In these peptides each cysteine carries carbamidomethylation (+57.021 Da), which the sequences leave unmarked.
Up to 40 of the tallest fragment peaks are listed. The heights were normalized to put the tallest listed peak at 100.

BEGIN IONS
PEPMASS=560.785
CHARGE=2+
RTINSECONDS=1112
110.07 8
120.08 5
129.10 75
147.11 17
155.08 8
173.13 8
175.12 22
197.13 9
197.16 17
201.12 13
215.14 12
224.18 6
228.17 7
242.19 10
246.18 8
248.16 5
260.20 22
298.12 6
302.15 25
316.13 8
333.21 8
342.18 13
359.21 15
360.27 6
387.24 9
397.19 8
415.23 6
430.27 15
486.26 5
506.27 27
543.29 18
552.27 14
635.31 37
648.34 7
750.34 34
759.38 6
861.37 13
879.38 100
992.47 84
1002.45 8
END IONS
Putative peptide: KLEDEFPSR - 99%
PTMs: none; Formula: C49H77N13O17; Calculated monoisotopic mass: 1119.5560 Da; Share of listed intensity explained: 53%; Backbone bonds with an ion: 7 of 8; Taxon: Bos taurus; Stretches of unproven order: P7-S8
Peak assignments:
120.08,Imm-F
175.12,y1
224.18,b2-H2O
242.19,b2
342.18,y3-NH3
359.21,y3
486.26,b4
506.27,y4
552.27,prec-NH3++
635.31,y5
750.34,y6
861.37,y7-H2O
879.38,y7
992.47,y8

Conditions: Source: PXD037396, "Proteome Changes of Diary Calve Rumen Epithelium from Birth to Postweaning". This sample is of Bos taurus origin. The sample: strain: Holstein; material: rumen epithelium. Digestion was done with trypsin. MS/MS on Q Exactive HF, fragmentation by HCD.